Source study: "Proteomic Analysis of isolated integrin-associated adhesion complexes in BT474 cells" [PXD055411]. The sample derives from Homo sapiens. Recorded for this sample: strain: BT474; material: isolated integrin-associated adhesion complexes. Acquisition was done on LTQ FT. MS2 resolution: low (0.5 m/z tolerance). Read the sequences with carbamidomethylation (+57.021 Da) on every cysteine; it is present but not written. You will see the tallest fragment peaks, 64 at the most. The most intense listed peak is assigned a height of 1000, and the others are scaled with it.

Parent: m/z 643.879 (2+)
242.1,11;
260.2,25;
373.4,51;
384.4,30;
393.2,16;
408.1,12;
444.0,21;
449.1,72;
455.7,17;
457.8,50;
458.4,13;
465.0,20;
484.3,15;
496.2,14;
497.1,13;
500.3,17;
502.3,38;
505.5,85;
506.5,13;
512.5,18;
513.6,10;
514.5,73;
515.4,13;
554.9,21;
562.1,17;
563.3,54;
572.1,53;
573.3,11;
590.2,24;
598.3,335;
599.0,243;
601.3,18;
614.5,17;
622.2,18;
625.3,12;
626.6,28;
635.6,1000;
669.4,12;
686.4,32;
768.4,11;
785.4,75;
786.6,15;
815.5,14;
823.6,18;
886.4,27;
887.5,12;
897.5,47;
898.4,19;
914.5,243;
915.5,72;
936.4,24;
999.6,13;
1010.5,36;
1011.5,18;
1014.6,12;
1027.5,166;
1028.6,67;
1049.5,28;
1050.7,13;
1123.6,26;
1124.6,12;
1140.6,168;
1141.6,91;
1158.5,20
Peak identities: {"260.2": "y2", "373.4": "y3", "914.5": "b8", "1027.5": "b9", "1140.6": "b10", "897.5": "b8-NH3", "1010.5": "b9-NH3", "505.5": "b9-H2O^2", "1123.6": "b10-NH3", "886.4": "a8", "898.4": "b8-NH3 13C", "915.5": "b8 13C", "1011.5": "b9-NH3 13C", "1028.6": "b9 13C", "1124.6": "b10-NH3 13C", "1141.6": "b10 13C"}
Assignment: NILMSKVKP(ox)P(ox)K, probable, 95%
Modifications: oxidation on P9 and oxidation on P10 | Molecular formula: C57H103N15O16S | Calculated mass: 1285.7428 Da | Share of listed intensity explained: 30% | Backbone bonds with an ion: 3 of 10 | From protein: Stalled ribosome sensor GCN1 (GCN1, Q92616) | Stretches of unproven order: N1-K8